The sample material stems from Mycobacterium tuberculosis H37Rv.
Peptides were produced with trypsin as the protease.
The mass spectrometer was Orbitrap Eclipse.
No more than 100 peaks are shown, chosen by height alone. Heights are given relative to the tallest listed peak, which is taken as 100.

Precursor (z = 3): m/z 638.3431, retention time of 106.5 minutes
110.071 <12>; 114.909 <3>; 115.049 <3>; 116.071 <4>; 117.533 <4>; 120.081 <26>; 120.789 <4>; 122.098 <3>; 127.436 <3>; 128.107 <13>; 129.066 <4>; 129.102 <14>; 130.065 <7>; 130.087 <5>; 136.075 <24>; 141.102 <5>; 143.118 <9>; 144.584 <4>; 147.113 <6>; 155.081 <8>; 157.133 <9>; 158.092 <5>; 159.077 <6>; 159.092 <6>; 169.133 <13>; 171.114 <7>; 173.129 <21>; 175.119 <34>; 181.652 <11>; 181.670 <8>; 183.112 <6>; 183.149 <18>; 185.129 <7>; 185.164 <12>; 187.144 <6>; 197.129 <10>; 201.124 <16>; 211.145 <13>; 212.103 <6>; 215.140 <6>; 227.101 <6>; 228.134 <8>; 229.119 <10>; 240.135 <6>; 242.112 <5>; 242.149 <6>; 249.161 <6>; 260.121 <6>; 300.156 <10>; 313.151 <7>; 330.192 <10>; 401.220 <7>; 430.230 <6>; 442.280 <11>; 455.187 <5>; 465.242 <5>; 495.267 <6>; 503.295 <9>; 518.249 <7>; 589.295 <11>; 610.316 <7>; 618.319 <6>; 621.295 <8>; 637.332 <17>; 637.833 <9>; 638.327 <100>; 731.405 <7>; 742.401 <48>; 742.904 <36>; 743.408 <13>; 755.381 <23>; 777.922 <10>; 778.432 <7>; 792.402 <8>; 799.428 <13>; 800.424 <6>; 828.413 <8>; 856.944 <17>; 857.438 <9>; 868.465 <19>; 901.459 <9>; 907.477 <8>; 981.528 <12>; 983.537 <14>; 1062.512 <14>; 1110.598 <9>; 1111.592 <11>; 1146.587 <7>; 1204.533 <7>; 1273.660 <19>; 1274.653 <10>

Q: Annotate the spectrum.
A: 742.401: y12^2, 742.904: y12^2 iso1, 175.119: y1, 136.075: immonium Y, 755.381: y6, 173.129: a2, 868.465: y7, 1273.660: y10, 201.124: b2, 743.408: y12^2 iso2, 110.071: immonium H, 1111.592: y9 iso1, 777.922: y13^2, 1274.653: y10 iso1, 1110.598: y9, 503.295: y4, 907.477: y16^2, 618.319: y5, 183.112: b2-H2O, 240.135: b3-H2O, 430.230: b5, 158.092: y1-NH3

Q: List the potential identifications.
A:
  VTGTAPIYEILHDAKER (very high, 99%)

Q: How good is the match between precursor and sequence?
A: A theoretical m/z of 638.3424 puts the error at +1.1 ppm.

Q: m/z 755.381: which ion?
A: The peak at m/z 755.381 belongs to y6, i.e. the last 6 residues (HDAKER), charge 1+.

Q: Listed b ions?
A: b2 and b5.

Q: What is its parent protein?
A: Universal stress protein Rv1636 (Rv1636, P9WFC9), residues 60 to 76.